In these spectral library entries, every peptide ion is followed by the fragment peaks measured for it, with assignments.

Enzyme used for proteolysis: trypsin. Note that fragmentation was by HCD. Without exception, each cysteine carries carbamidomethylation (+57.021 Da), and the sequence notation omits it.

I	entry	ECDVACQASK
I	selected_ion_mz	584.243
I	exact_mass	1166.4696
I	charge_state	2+
m/z	height	annotation
84.045	27.9	immonium E-H2O
84.082	16.2	immonium K-NH3
86.097	27.6
88.040	17.2	immonium D
101.072	21.6	immonium Q
102.055	20.0	a1
110.071	14.7
129.066	67.2
129.102	13.1	y1-H2O
133.043	20.7	immonium C(cam)
147.077	18.8
147.113	23.7	y1
173.092	9.4
181.061	13.4
185.165	15.5
187.108	26.3
213.160	11.0
232.076	9.1	AC internal
234.145	19.4	y2
244.075	19.5
272.071	32.9	b2-H2O
289.096	12.6	CQ internal
290.081	10.4	b2
296.088	35.9
305.182	20.1	y3
360.133	15.6	ACQ internal
387.097	75.0	b3-H2O
416.215	13.9	y4-NH3
431.171	9.3	ACQA internal
433.242	16.6	y4
458.170	11.4
469.738	11.3
486.163	13.5	b4-H2O
593.271	39.6	y5
664.309	100.0	y6
700.365	13.9
763.378	19.3	y7
828.427	10.5
878.408	40.9	y8
956.479	15.5
END
Estimated confidence: near certain, 99%

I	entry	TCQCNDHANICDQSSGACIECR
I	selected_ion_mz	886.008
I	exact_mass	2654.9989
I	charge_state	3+
m/z	height	annotation
227.049	12.3
234.090	11.0	a2
262.086	29.5	b2
276.065	19.3	CD internal
293.091	14.9
335.150	27.6	y2
343.235	16.3
464.192	30.1	y3
500.673	13.3
539.117	10.9
542.185	13.0	b9-H2O^2+
551.195	22.3	b9^2+
577.276	20.2	y4
585.232	11.0
591.193	9.8
607.734	10.8	b10^2+
652.750	10.5
670.242	9.8
737.311	43.4	y5
808.343	24.7	y6
823.285	19.8
824.289	67.5
829.416	12.0
841.309	13.0
865.367	82.1	y7
936.366	15.3
952.397	100.0	y8
987.332	15.7	b8
1039.433	96.6	y9
1101.388	36.4	b9
1102.374	20.1
1150.464	28.7	y10-NH3
1167.494	28.7	y10
1169.479	12.9
1180.940	17.2
1189.936	16.1
1214.468	46.4	b10
1282.516	33.0	y11
1442.566	13.6
1490.538	12.8
END
Estimated confidence: near certain, 99%